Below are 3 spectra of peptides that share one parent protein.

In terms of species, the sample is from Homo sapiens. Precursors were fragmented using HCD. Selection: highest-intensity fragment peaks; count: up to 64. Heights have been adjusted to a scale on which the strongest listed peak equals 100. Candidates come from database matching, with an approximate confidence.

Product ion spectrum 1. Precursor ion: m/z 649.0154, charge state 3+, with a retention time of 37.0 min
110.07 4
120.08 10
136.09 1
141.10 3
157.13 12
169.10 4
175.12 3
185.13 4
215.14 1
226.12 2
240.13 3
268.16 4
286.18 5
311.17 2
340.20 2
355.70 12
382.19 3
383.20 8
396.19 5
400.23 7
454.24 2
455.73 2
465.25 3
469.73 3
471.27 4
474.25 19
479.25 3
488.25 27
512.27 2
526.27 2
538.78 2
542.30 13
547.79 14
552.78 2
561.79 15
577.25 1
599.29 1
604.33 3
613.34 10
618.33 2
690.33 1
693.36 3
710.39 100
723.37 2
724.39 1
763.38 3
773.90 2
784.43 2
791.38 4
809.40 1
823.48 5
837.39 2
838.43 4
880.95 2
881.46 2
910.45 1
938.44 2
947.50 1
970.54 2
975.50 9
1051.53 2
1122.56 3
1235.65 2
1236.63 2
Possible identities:
#1 AITLTHSGGHFIPAAAPQR, probability 99%
What each peak is:
110.07 4 imm(H)
120.08 10 imm(F)
136.09 1 ?
141.10 3 internal PA-28
157.13 12 a2
169.10 4 internal PA
175.12 3 y1
185.13 4 b2
215.14 1 internal IT
226.12 2 internal PQ
240.13 3 internal PAA
268.16 4 b3-18
286.18 5 b3
311.17 2 internal PAAA
340.20 2 ?
355.70 12 y7(2+)
382.19 3 ?
383.20 8 y3-17
396.19 5 ?
400.23 7 y3
454.24 2 y4-17
455.73 2 ?
465.25 3 ?
469.73 3 ?
471.27 4 y4
474.25 19 ?
479.25 3 b10-18(2+)
488.25 27 b10(2+)
512.27 2 ?
526.27 2 ?
538.78 2 ?
542.30 13 y5
547.79 14 ?
552.78 2 b11-18(2+)
561.79 15 b11(2+)
577.25 1 ?
599.29 1 ?
604.33 3 ?
613.34 10 y6
618.33 2 b12(2+)
690.33 1 ?
693.36 3 y7-17
710.39 100 y7
723.37 2 y14(2+)
724.39 1 b7
763.38 3 ?
773.90 2 y15(2+)
784.43 2 ?
791.38 4 ?
809.40 1 ?
823.48 5 y8
837.39 2 ?
838.43 4 b9
880.95 2 y17(2+)
881.46 2 y17(2+) M+1
910.45 1 ?
938.44 2 ?
947.50 1 a10
970.54 2 y9
975.50 9 b10
1051.53 2 ?
1122.56 3 b11
1235.65 2 b12
1236.63 2 ?

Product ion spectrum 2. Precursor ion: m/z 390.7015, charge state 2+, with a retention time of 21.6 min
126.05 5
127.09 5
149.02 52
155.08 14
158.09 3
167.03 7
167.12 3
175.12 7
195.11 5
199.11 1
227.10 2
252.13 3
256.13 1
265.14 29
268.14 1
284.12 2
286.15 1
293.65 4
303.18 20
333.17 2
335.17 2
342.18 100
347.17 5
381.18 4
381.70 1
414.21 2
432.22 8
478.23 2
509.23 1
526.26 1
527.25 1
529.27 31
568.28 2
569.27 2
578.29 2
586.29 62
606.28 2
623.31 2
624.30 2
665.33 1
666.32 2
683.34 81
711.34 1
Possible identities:
#1 PPGPEGAR, probability 99%
What each peak is:
126.05 5 ?
127.09 5 internal PG-28
149.02 52 ?
155.08 14 internal PG
158.09 3 y1-17
167.03 7 ?
167.12 3 a2
175.12 7 y1
195.11 5 b2
199.11 1 internal PE-28
227.10 2 internal PE
252.13 3 b3
256.13 1 y5-18(2+)
265.14 29 y5(2+)
268.14 1 ?
284.12 2 internal GPE
286.15 1 y3-17
293.65 4 y6(2+)
303.18 20 y3
333.17 2 y7-18(2+)
335.17 2 ?
342.18 100 y7(2+)
347.17 5 ?
381.18 4 internal PGPE
381.70 1 precursor-18(2+)
414.21 2 y4-18
432.22 8 y4
478.23 2 b5
509.23 1 internal PGPEGA
526.26 1 ?
527.25 1 ?
529.27 31 y5
568.28 2 y6-18
569.27 2 y6-17
578.29 2 a7
586.29 62 y6
606.28 2 b7
623.31 2 ?
624.30 2 ?
665.33 1 y7-18
666.32 2 y7-17
683.34 81 y7
711.34 1 ?

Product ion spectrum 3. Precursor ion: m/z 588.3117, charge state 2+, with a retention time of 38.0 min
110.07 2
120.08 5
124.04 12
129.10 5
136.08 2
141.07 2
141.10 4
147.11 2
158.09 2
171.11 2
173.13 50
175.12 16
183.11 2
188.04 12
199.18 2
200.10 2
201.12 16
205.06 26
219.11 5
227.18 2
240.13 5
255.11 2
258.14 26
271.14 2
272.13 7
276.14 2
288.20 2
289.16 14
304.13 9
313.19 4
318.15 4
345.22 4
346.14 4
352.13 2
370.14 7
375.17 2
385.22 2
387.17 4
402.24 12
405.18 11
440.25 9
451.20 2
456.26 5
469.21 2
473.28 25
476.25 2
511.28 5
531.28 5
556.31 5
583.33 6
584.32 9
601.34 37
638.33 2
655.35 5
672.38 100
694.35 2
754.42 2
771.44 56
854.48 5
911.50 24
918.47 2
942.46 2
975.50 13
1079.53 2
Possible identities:
#1 SLGM[+15.9949]VAQALNR, probability 99%
What each peak is:
110.07 2 ?
120.08 5 ?
124.04 12 ?
129.10 5 ?
136.08 2 ?
141.07 2 ?
141.10 4 ?
147.11 2 ?
158.09 2 y1-17
171.11 2 internal LG
173.13 50 a2
175.12 16 y1
183.11 2 b2-18
188.04 12 ?
199.18 2 ?
200.10 2 internal AQ
201.12 16 b2
205.06 26 internal GM[+15.9949]
219.11 5 ?
227.18 2 ?
240.13 5 b3-18
255.11 2 ?
258.14 26 b3
271.14 2 internal AQA
272.13 7 y2-17
276.14 2 ?
288.20 2 ?
289.16 14 y2
304.13 9 internal GM[+15.9949]V
313.19 4 internal QAL
318.15 4 internal LGM[+15.9949]
345.22 4 ?
346.14 4 ?
352.13 2 ?
370.14 7 ?
375.17 2 internal GM[+15.9949]VA
385.22 2 y3-17
387.17 4 b4-18
402.24 12 y3
405.18 11 b4
440.25 9 b5-64
451.20 2 ?
456.26 5 y4-17
469.21 2 ?
473.28 25 y4
476.25 2 ?
511.28 5 b6-64
531.28 5 ?
556.31 5 precursor-64(2+)
583.33 6 ?
584.32 9 y5-17
601.34 37 y5
638.33 2 ?
655.35 5 y6-17
672.38 100 y6
694.35 2 ?
754.42 2 y7-17
771.44 56 y7
854.48 5 y8-64
911.50 24 y9-64
918.47 2 ?
942.46 2 ?
975.50 13 y9
1079.53 2 ?

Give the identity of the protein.
Esterase OVCA2 (OVCA2, Q8WZ82).

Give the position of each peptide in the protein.
PPGPEGAR (51-58), SLGMVAQALNR (98-108), AITLTHSGGHFIPAAAPQR (197-215).

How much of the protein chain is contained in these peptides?
Of the 227 residues in the protein, the peptides cover 38, or 17%.